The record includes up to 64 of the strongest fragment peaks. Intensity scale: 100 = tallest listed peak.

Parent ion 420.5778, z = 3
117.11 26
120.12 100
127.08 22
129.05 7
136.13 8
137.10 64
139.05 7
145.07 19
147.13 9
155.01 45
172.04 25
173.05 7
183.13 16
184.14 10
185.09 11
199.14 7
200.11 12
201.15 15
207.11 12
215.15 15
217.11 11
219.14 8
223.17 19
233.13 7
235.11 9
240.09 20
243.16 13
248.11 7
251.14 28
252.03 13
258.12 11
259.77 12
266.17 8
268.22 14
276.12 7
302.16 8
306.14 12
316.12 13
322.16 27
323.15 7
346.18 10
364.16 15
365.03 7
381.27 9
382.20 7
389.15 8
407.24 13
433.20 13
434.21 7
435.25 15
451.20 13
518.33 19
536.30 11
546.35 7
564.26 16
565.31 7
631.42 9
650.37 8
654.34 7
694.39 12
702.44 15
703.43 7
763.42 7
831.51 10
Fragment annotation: a_2 117.11, b_2-H2O 127.08, y_1-H2O 137.10, b_2 145.07, y_1 155.01, y_2-NH3 251.14, y_4++ 259.77, y_2 268.22, b_7-H2O++ 306.14, b_4 316.12, y_3 381.27, y_4 518.33, y_5 631.42, y_6 702.44, y_6 13C 703.43, y_7 831.51
Candidate sequences: {"GSGNLEAIHIIK(+8.01)": "99%"}
Mods: a heavy SILAC label on K12
Molecular formula: C49[13C]6H94N14[15N]2O17
Protein match: T-complex protein 1 subunit beta (CCT2, P78371)
Protein's organism: Homo sapiens
Precursor neutral mass: 1258.712 Da
Order not shown by the fragments: G1-S2, G3-N4

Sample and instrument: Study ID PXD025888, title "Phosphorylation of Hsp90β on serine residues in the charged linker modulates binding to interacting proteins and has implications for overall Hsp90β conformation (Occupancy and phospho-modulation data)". The analysed material came from Homo sapiens. The mass spectrometer was Orbitrap Fusion. Expect fragment mass errors of up to 0.5 m/z.